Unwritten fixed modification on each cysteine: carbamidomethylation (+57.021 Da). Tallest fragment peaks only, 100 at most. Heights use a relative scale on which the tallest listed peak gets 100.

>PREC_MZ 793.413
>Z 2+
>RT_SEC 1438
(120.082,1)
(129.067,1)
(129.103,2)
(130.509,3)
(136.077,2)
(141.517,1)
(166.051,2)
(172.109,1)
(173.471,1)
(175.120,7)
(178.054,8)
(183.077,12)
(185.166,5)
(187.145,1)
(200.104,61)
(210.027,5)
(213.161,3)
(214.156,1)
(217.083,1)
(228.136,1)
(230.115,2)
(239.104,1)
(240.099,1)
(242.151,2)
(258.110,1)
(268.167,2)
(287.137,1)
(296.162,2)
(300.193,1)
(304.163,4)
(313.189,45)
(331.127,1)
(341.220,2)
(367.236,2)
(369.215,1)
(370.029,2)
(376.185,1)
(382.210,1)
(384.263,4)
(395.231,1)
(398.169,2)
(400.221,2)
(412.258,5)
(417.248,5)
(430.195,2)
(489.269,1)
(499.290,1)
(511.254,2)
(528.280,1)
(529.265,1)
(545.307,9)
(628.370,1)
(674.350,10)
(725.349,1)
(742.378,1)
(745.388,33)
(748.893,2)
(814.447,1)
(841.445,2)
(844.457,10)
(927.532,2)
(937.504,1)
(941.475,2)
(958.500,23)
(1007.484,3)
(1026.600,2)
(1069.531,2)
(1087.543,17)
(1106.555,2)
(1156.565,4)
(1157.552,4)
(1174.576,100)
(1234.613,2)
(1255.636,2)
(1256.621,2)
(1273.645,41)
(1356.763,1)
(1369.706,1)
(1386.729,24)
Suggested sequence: AQLVSENVAEQLER
Reliability: 0.99
Also possible: -
Modified residues: none; Calculated monoisotopic mass: 1584.8107 Da; Intensity explained: 89%; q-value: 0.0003; Organism: Kuenenia stuttgartiensis; Precursor neutral mass: 1584.811 Da; Specificity: one end was not made by the enzyme
What each peak is: a(2) (172.11) | y(1) (175.12) | b(2)-NH3 (183.08) | int(LV-CO) (185.17) | b(2) (200.10) | int(LV) (213.16) | int(QL-CO) (214.16) | int(SE) (217.08) | int(EQ-CO) (230.12) | int(EQ-H2O) (240.10) | int(QL) (242.15) | int(EQ) (258.11) | y(2)-NH3 (287.14) | b(3)-NH3 (296.16) | int(LVS) (300.19) | y(2) (304.16) | b(3) (313.19) | int(SEN) (331.13) | int(QLV) (341.22) | a(4) (384.26) | b(4)-NH3 (395.23) | y(3)-NH3 (400.22) | b(4) (412.26) | y(3) (417.25) | int(VSEN) (430.20) | b(5) (499.29) | y(4)-NH3 (528.28) | y(4) (545.31) | y(5) (674.35) | b(7)-NH3 (725.35) | b(7) (742.38) | y(6) (745.39) | y(13)-H2O²⁺ (748.89) | b(8) (841.45) | y(7) (844.46) | y(8)-NH3 (941.48) | y(8) (958.50) | y(9)-H2O (1069.53) | y(9) (1087.54) | y(10)-H2O (1156.57) | y(10)-NH3 (1157.55) | y(10) (1174.58) | y(11)-H2O (1255.64) | y(11)-NH3 (1256.62) | y(11) (1273.65) | y(12)-NH3 (1369.71) | y(12) (1386.73)

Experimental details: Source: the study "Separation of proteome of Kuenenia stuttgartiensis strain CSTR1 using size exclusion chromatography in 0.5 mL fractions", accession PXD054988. Organism of origin: Candidatus Kuenenia stuttgartensis. Conditions of this sample: run type: fraction series; strain: CSTR1; material: cell extract; extract: size exclusion fraction F3 (0.5 mL); fraction: F3. Protease: trypsin. MS/MS on Orbitrap Fusion, fragmentation by HCD.